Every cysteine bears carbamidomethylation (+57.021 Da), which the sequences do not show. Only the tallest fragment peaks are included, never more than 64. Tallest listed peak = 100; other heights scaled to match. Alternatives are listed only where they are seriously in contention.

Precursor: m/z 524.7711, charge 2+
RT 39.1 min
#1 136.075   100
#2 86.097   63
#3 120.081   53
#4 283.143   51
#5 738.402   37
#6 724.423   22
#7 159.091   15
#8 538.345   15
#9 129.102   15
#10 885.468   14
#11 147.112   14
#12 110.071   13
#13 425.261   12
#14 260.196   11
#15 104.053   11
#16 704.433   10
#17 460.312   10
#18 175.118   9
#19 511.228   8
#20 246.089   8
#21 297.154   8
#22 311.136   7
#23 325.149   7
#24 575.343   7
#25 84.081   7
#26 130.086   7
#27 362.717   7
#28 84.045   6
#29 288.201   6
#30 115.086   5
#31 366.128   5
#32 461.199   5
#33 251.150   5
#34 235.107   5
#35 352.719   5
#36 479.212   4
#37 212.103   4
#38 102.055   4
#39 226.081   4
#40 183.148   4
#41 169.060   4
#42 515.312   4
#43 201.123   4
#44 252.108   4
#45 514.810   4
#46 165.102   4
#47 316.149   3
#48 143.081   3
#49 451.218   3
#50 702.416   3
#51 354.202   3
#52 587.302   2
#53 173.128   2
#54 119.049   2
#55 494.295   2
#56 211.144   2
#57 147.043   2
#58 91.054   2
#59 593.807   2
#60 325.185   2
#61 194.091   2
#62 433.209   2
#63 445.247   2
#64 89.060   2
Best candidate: YFYDSLIK
How sure: 0.99
Monoisotopic mass: 1047.5277 Da
Bond coverage: 6 of 7
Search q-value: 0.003
Precursor neutral mass: 1047.528 Da
Residues whose order the peaks leave open: S5-L6
Matched peaks:
#1 136.075   100 <immonium Y>
#2 86.097   63 <immonium L/I>
#3 120.081   53 <immonium F>
#4 283.143   51 <a2>
#5 738.402   37 <y6>
#6 724.423   22 <?>
#7 159.091   15 <?>
#8 538.345   15 <?>
#9 129.102   15 <y1-H2O>
#10 885.468   14 <y7>
#11 147.112   14 <y1>
#12 110.071   13 <?>
#13 425.261   12 <?>
#14 260.196   11 <y2>
#15 104.053   11 <?>
#16 704.433   10 <?>
#17 460.312   10 <y4>
#18 175.118   9 <?>
#19 511.228   8 <?>
#20 246.089   8 <?>
#21 297.154   8 <?>
#22 311.136   7 <b2>
#23 325.149   7 <?>
#24 575.343   7 <y5>
#25 84.081   7 <immonium K-NH3>
#26 130.086   7 <y1-NH3>
#27 362.717   7 <?>
#28 84.045   6 <?>
#29 288.201   6 <?>
#30 115.086   5 <?>
#31 366.128   5 <int. YDS>
#32 461.199   5 <?>
#33 251.150   5 <?>
#34 235.107   5 <?>
#35 352.719   5 <?>
#36 479.212   4 <int. YDSL>
#37 212.103   4 <?>
#38 102.055   4 <?>
#39 226.081   4 <?>
#40 183.148   4 <?>
#41 169.060   4 <?>
#42 515.312   4 <?>
#43 201.123   4 <int. SL>
#44 252.108   4 <?>
#45 514.810   4 <?>
#46 165.102   4 <?>
#47 316.149   3 <int. DSL>
#48 143.081   3 <?>
#49 451.218   3 <?>
#50 702.416   3 <?>
#51 354.202   3 <?>
#52 587.302   2 <?>
#53 173.128   2 <int. SL-CO>
#54 119.049   2 <?>
#55 494.295   2 <?>
#56 211.144   2 <?>
#57 147.043   2 <?>
#58 91.054   2 <?>
#59 593.807   2 <?>
#60 325.185   2 <?>
#61 194.091   2 <?>
#62 433.209   2 <?>
#63 445.247   2 <?>
#64 89.060   2 <?>

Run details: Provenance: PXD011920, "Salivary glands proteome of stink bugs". Sample conditions: material: salivary glands (mature females); extract: soluble protein, trypsin digest. The peptides result from digestion with trypsin. The mass spectrometer used for acquisition was Q Exactive Plus.